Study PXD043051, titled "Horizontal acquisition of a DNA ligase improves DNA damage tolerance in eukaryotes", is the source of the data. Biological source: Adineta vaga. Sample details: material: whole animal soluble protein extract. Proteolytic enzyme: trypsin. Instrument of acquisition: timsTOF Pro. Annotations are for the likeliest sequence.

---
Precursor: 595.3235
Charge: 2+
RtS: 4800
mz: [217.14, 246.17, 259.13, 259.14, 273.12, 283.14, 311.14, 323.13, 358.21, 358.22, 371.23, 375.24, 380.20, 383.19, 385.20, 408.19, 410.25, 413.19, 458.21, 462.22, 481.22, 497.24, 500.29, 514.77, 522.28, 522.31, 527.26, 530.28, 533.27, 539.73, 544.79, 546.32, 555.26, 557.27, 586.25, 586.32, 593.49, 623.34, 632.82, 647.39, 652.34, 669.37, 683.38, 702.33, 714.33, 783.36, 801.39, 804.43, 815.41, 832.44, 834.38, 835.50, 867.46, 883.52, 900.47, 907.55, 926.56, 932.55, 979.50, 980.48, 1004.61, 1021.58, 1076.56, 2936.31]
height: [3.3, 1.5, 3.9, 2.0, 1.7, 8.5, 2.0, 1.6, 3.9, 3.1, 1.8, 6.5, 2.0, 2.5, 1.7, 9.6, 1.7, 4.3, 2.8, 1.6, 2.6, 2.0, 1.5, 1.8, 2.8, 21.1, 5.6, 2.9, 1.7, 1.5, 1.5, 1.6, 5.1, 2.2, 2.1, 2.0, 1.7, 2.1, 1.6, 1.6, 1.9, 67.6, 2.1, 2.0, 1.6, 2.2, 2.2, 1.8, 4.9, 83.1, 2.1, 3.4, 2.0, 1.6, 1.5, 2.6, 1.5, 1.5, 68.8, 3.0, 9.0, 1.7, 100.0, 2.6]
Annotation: 259.14 = y2-NH3, 283.14 = int FY-CO, 311.14 = int FY, 358.21 = y3-NH3, 358.22 = b3, 375.24 = y3, 408.19 = int PFY, 458.21 = int FYF, 522.31 = y4, 555.26 = int PFYF, 586.32 = p-H2O²⁺, 652.34 = y5-NH3, 669.37 = y5, 702.33 = int PFYFF, 801.39 = int PFYFFV, 815.41 = b6, 832.44 = y6, 979.50 = y7, 1076.56 = y8
Shortlist:
1. IPFYFFVTR	very strong
Molecular formula: C62H84N12O12
Monoisotopic mass: 1188.6332 Da
Precursor error: -0.6 ppm
Matched intensity: 79%
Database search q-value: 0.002
Precursor neutral mass: 1188.632 Da
Stretches of unproven order: V7-R9